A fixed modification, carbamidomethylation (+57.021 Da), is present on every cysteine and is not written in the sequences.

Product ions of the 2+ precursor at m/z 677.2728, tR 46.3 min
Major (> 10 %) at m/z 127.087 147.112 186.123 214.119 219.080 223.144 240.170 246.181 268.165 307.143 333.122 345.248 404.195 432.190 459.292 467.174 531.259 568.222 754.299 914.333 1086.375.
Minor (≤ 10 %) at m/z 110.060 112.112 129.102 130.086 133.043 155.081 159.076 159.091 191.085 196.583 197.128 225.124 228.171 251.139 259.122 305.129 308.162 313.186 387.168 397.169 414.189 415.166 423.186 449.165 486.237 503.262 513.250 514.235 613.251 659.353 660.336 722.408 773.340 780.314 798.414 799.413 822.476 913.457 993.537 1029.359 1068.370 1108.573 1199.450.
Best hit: (+26.02)-QLGDCWTCCK 75%
Observed mass: 1352.531 Da
Marked peaks: {"127.09": "a1", "129.10": "y1-18", "130.09": "y1-17", "133.04": "Imm-C(cam)", "147.11": "y1", "155.08": "b1", "159.09": "Imm-W", "240.17": "a2", "251.14": "b2-17", "268.17": "b2", "307.14": "y2", "308.16": "b3-17", "423.19": "b4-17", "449.17": "y3-18", "467.17": "y3", "568.22": "y4", "754.30": "y5", "914.33": "y6", "1029.36": "y7", "1068.37": "y8-18", "1086.38": "y8", "1199.45": "y9"}

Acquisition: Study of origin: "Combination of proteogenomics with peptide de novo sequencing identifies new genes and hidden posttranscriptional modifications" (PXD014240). Species of origin: Sordaria macrospora. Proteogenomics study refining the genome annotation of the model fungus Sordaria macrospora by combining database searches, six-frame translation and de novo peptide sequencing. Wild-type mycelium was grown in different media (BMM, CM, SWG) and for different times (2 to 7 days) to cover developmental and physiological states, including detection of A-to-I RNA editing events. Sample details: strain: R19027 (wild type); genotype: wild type; genome: PRJNA391581; material: mycelium; time: 7 days; medium: BMM liquid medium; method: trypsin digestion, pH 8. Digestion was done with trypsin.